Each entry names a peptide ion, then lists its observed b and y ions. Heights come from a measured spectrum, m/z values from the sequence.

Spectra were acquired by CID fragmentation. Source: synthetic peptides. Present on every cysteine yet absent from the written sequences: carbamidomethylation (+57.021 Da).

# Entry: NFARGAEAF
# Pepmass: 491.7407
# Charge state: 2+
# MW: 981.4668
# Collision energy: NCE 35
166.086: 45 = y1
237.123: 43 = y2
245.132: 2 = b4(2+)
262.119: 32 = b2
309.161: 1 = b6(2+)
333.156: 9 = b3
361.185: 1 = y7(2+)
366.166: 11 = y3
373.683: 7 = b7(2+)
409.201: 57 = b8(2+)
434.719: 10 = y8(2+)
437.203: 1 = y4
546.278: 1 = b5
617.315: 24 = b6
650.326: 14 = y6
721.363: 100 = y7
746.358: 78 = b7
817.395: 87 = b8
868.431: 1 = y8

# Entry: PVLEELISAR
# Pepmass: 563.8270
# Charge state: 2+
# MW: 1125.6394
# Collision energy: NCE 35
175.119: 3 = y1
197.128: 20 = b2
246.156: 6 = y2
280.182: 1 = y5(2+)
310.213: 11 = b3
333.188: 31 = y3
409.224: 3 = y7(2+)
439.255: 16 = b4
446.272: 22 = y4
465.766: 4 = y8(2+)
515.301: 2 = y9(2+)
559.356: 9 = y5
568.298: 1 = b5
681.382: 20 = b6
688.399: 31 = y6
794.466: 19 = b7
817.441: 40 = y7
881.498: 10 = b8
930.525: 100 = y8
952.535: 2 = b9
1029.594: 6 = y9

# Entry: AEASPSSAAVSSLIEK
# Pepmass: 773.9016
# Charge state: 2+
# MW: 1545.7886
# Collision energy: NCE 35
272.124: 3 = b3
276.155: 2 = y2
359.156: 14 = b4
389.239: 5 = y3
423.750: 1 = y8(2+)
456.209: 1 = b5
502.324: 4 = y4
502.785: 4 = y10(2+)
543.241: 2 = b6
546.301: 1 = y11(2+)
589.356: 11 = y5
594.827: 56 = y12(2+)
630.273: 4 = b7
638.343: 24 = y13(2+)
673.862: 10 = y14(2+)
676.388: 36 = y6
701.310: 8 = b8
738.383: 1 = y15(2+)
772.347: 1 = b9
775.456: 2 = y7
846.493: 29 = y8
871.416: 14 = b10
917.530: 17 = y9
958.448: 4 = b11
1004.562: 11 = y10
1045.480: 1 = b12
1091.594: 9 = y11
1158.564: 3 = b13
1188.647: 100 = y12
1271.648: 5 = b14
1275.679: 14 = y13
1346.716: 8 = y14
1400.690: 3 = b15

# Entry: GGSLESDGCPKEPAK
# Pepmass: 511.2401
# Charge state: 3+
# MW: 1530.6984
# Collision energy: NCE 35
147.113: 1 = y1
158.105: 1 = y3(2+)
202.082: 3 = b3
218.150: 1 = y2
222.626: 1 = y4(2+)
286.674: 1 = y5(2+)
315.166: 7 = b4
315.203: 7 = y3
335.200: 1 = y6(2+)
415.215: 2 = y7(2+)
444.209: 32 = b5
444.245: 32 = y4
501.240: 15 = y9(2+)
531.241: 1 = b6
544.737: 98 = b11(2+)
544.756: 98 = y10(2+)
572.340: 1 = y5
609.259: 100 = b12(2+)
609.277: 100 = y11(2+)
646.268: 1 = b7
657.785: 7 = b13(2+)
665.819: 20 = y12(2+)
669.393: 1 = y6
693.304: 1 = b14(2+)
703.289: 1 = b8
709.335: 8 = y13(2+)
829.424: 1 = y7
863.320: 1 = b9
886.445: 1 = y8
960.373: 1 = b10
1088.468: 1 = b11
1088.504: 1 = y10

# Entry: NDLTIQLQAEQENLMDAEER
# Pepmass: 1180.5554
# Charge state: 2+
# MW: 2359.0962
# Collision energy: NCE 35
343.161: 2 = b3
433.204: 10 = y3
444.209: 5 = b4
504.241: 18 = y4
557.293: 3 = b5
619.268: 37 = y5
682.293: 1 = y11(2+)
685.352: 5 = b6
717.812: 2 = y12(2+)
750.309: 39 = y6
781.841: 9 = y13(2+)
798.436: 22 = b7
838.383: 2 = y14(2+)
863.393: 21 = y7
902.413: 6 = y15(2+)
926.494: 17 = b8
958.955: 10 = y16(2+)
977.436: 44 = y8
997.531: 18 = b9
1009.478: 10 = y17(2+)
1066.020: 12 = y18(2+)
1106.478: 43 = y9
1123.534: 10 = y19(2+)
1126.574: 33 = b10
1234.537: 46 = y10
1254.632: 17 = b11
1363.579: 63 = y11
1383.675: 20 = b12
1434.617: 100 = y12
1497.718: 9 = b13
1562.675: 58 = y13
1610.802: 34 = b14
1675.759: 49 = y14
1741.843: 24 = b15
1803.818: 51 = y15
1856.870: 15 = b16
1916.902: 10 = y16
1927.907: 10 = b17

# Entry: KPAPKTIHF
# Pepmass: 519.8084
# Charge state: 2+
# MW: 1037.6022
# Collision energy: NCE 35
166.086: 4 = y1
197.626: 1 = b4(2+)
226.155: 3 = b2
259.142: 1 = y4(2+)
297.192: 2 = b3
303.145: 5 = y2
312.197: 1 = b6(2+)
323.190: 3 = y5(2+)
371.716: 2 = y6(2+)
394.245: 1 = b4
407.235: 1 = y7(2+)
416.229: 1 = y3
437.269: 100 = b8(2+)
455.761: 19 = y8(2+)
522.340: 1 = b5
623.388: 1 = b6
645.372: 1 = y5
736.472: 4 = b7
742.425: 8 = y6
813.462: 5 = y7
873.531: 2 = b8
910.515: 7 = y8

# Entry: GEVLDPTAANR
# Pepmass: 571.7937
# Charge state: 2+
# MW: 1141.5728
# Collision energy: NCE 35
175.119: 1 = y1
187.071: 4 = b2
266.646: 1 = y5(2+)
286.140: 25 = b3
289.162: 4 = y2
315.172: 1 = y6(2+)
360.199: 6 = y3
372.685: 2 = y7(2+)
399.224: 23 = b4
429.227: 1 = y8(2+)
431.236: 3 = y4
478.762: 21 = y9(2+)
514.251: 56 = b5
532.284: 2 = y5
543.283: 1 = y10(2+)
611.304: 2 = b6
629.337: 100 = y6
712.351: 3 = b7
744.363: 64 = y7
783.388: 7 = b8
854.425: 4 = b9
857.448: 34 = y8
956.516: 3 = y9
968.468: 2 = b10